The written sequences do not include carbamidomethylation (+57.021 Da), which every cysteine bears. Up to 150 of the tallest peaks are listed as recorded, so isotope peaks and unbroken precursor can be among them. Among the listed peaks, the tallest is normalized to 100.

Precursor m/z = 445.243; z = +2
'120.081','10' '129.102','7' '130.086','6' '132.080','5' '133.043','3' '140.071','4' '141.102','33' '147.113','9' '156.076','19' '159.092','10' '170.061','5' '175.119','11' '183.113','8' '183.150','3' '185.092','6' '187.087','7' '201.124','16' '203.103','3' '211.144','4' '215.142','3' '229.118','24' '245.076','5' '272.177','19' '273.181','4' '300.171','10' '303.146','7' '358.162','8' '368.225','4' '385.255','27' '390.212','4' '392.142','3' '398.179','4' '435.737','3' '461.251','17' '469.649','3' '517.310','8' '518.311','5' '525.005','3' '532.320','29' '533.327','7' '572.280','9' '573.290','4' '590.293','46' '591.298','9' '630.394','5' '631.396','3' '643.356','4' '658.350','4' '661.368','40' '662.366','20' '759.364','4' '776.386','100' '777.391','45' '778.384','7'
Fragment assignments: imm(F) at 120.081 | y1 at 175.119 | int. PI-CO at 183.150 | a2 at 201.124 | int. PI at 211.144 | b2 at 229.118 | int. DE at 245.076 | b3 at 358.162 | y3-NH3 at 368.225 | y3 at 385.255 | int. DEF at 392.142 | y4 at 532.320 | y4+i at 533.327 | y5-H2O at 643.356 | y5 at 661.368 | y5+i at 662.366 | y6-NH3 at 759.364 | y6 at 776.386 | y6+i at 777.391
Top candidate: IDEFPIR (98%)
Chemical formula: C41H64N10O12 | Backbone bonds with an ion: 5 of 6 | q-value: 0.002 | Protein: Lysine-specific demethylase PHF2 (PHF2, O75151) | Protein positions: 688-694 | Neutral mass: 888.471 Da | Residues whose order the peaks leave open: P5-I6

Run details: Species of origin: Homo sapiens. Experimental condition: material: cell lysate affinity pull-down. Protein cleavage by trypsin. Fragmentation: HCD; instrument: Q Exactive Plus.